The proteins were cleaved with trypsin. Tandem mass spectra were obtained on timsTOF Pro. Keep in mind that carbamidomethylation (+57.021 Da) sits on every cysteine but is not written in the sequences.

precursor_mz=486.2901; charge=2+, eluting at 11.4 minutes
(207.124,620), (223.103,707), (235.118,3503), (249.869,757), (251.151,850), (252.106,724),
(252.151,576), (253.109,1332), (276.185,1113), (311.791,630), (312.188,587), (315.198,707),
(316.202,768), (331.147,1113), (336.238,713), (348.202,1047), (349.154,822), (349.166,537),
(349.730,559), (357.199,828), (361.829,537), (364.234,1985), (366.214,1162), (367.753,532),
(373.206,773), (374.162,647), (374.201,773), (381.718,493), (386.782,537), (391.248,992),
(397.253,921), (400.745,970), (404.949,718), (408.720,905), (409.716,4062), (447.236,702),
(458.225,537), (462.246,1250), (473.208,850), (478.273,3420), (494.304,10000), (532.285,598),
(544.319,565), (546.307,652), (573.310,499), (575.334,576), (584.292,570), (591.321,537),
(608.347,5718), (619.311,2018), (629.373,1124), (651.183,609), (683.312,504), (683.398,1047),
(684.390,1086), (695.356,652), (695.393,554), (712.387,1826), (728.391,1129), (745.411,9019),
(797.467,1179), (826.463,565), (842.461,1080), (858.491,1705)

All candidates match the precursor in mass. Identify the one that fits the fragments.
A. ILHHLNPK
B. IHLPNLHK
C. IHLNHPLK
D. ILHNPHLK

Best fit: D

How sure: very strong
What each peak is:
397.253 y_3
494.304 y_4
608.347 y_5
745.411 y_6
373.206 y_6^2+
858.491 y_7
364.234 b_3
478.273 b_4
575.334 b_5
712.387 b_6
591.321 y_5-NH3
728.391 y_6-NH3
695.356 b_6-NH3
336.238 a_3
684.390 a_6
207.124 internal PH-CO
235.118 internal PH
251.151 internal LH
252.106 internal HN
348.202 internal PHL
462.246 internal LHNP